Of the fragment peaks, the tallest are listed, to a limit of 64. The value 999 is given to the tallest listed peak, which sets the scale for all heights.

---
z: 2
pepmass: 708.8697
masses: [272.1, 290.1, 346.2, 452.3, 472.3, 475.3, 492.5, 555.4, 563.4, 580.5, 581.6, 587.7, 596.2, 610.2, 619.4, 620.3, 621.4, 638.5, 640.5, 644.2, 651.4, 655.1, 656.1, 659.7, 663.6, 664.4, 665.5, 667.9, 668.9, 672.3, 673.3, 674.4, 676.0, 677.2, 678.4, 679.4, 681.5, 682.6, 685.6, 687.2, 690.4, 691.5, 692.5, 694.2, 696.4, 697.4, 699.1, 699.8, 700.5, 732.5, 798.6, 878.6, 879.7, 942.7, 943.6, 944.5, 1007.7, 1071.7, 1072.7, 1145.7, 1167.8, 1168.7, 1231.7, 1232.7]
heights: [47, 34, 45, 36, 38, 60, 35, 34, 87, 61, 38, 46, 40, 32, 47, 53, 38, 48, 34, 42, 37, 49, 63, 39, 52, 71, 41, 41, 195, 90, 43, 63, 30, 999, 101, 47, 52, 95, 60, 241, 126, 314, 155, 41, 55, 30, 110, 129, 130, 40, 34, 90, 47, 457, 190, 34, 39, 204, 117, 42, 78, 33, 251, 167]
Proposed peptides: {"(cam)-KC(cam)EPIIM(ox)TVPR": "75%", "K(cam)C(cam)EPIIM(ox)TVPR": "15%"}
Positional isomers that this scan does not fully resolve.
Peak identities (first sequence): 942.7 is y8, 1231.7 is y10, 1071.7 is y9, 943.6 is y8 iso1, 1232.7 is y10 iso1, 699.8 is p-H2O²⁺, 1072.7 is y9 iso1, 475.3 is b3, 272.1 is y2, 619.4 is y5, 346.2 is b2, 1145.7 is b9, 732.5 is y6, 472.3 is y4, 798.6 is b6, 555.4 is b4-NH3

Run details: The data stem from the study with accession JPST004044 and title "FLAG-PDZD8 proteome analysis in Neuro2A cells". Origin (species): Mus musculus. Experimental condition: strain: Neuro2A; material: cells; extract: FLAG immunoprecipitate. Proteolysis: trypsin. The instrument in this experiment was LTQ Orbitrap. Fragments were measured at unit resolution, so match them within 0.5 m/z.